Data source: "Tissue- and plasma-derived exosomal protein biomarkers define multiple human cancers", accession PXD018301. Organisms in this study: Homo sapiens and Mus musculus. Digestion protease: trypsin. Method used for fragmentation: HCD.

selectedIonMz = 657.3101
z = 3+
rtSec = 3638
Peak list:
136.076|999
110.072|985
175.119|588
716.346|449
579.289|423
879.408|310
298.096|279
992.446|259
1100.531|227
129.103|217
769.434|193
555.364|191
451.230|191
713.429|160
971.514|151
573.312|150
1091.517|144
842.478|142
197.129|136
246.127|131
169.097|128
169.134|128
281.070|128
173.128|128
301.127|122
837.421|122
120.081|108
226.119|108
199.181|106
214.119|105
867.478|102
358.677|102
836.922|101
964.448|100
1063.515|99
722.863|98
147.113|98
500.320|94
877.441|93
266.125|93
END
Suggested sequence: VTYH(+57.02)SPSYVYHQFER
Probability correct: 15%
Could also be: (+57.02)-VTYHSPSYVYHQFER [15%]
Same sequence; the site is what is uncertain.
Precursor neutral mass: 1968.908 Da
Assigned peaks, taking the likeliest candidate: 110.072 (immonium H) | 120.081 (immonium F) | 136.076 (immonium Y) | 173.128 (a2) | 175.119 (y1) | 226.119 (y3²⁺) | 266.125 (HQ internal) | 301.127 (YH internal) | 358.677 (y5²⁺) | 451.230 (y3) | 579.289 (y4) | 716.346 (y5) | 879.408 (y6) | 964.448 (a8) | 992.446 (b8) | 1063.515 (a9) | 1091.517 (b9)